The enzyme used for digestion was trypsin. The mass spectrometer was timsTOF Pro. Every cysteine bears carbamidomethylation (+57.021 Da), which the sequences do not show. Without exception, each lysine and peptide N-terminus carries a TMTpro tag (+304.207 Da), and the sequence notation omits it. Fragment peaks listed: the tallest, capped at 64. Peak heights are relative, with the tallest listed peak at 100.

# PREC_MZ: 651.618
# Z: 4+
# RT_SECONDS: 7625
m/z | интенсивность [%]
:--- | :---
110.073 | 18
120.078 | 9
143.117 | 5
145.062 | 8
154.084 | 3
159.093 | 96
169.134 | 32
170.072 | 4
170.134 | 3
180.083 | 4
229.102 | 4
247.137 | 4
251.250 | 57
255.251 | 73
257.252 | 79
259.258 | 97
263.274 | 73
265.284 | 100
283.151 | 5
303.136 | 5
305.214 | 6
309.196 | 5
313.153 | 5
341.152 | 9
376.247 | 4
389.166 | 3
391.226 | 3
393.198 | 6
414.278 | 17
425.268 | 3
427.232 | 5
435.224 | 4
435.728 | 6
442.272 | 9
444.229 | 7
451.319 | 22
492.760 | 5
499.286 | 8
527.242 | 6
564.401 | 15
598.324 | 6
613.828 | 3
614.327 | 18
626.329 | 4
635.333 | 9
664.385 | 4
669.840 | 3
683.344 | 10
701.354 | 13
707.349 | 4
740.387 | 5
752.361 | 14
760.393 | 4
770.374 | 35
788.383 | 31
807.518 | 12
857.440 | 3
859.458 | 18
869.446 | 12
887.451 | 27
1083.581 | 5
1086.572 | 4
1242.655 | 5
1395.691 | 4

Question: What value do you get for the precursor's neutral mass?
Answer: It is 2602.443 Da, since (m/z − 1.00728) × 4 gives that value.

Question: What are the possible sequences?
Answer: {"HGDSSVPVWSGVNVAGVSLK": "99%"}

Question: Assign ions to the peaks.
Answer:
110.073: Imm-H
159.093: Imm-W
305.214: whole tag
389.166: internal DSSV
414.278: a1
435.224: b6-H2O^2
442.272: b1
444.229: b6^2
451.319: y1
492.760: b7^2
499.286: b2
564.401: y2
614.327: b3
626.329: b9-H2O^2
635.333: b9^2
669.840: b10-H2O^2
683.344: b4-H2O
701.354: b4
707.349: b11^2
760.393: a5
770.374: b5-H2O
788.383: b5
807.518: y5
859.458: a6
869.446: b6-H2O
887.451: b6
1083.581: b8
1395.691: b11-H2O

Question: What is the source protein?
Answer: L-lactate dehydrogenase (I79_017480, G3I255), residues 243 to 262; the same sequence is also encoded elsewhere (other genes: 1).

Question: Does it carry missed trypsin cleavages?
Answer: No site was missed.

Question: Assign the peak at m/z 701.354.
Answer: m/z 701.354 is b4: the first 4 residues (HGDS), charge 1+.